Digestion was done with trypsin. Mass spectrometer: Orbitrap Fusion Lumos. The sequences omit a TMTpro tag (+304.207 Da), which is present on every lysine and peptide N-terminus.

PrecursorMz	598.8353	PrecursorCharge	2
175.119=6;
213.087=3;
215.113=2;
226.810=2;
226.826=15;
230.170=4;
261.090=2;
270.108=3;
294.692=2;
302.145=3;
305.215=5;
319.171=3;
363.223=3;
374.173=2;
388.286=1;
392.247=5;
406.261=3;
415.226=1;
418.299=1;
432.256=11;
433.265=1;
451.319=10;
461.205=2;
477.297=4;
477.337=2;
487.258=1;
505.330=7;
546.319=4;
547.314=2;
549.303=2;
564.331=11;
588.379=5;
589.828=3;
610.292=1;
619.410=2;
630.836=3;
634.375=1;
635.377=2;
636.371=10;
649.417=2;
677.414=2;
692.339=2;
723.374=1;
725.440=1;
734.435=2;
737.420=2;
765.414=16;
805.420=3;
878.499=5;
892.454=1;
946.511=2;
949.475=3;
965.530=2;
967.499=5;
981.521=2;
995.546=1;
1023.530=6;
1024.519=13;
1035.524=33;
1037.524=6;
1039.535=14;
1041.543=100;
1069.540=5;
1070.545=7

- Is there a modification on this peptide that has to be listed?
  No.

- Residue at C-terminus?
  R (arginine).

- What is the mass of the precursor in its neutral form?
  Using (m/z − 1.00728) × 2, the mass is 1195.656 Da.

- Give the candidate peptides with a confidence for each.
  SIMELSGR (prob. 99%)

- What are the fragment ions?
  175.119 is y1; 215.113 is y2-NH3; 302.145 is y3-NH3; 305.215 is tag ion; 319.171 is y3; 374.173 is internal IME; 392.247 is b1; 415.226 is y4-NH3; 432.256 is y4; 461.205 is internal MELS; 477.337 is a2; 487.258 is internal IMEL; 505.330 is b2; 589.828 is precursor-H2O++; 636.371 is b3; 692.339 is y6; 737.420 is a4; 765.414 is b4; 805.420 is y7; 878.499 is b5; 965.530 is b6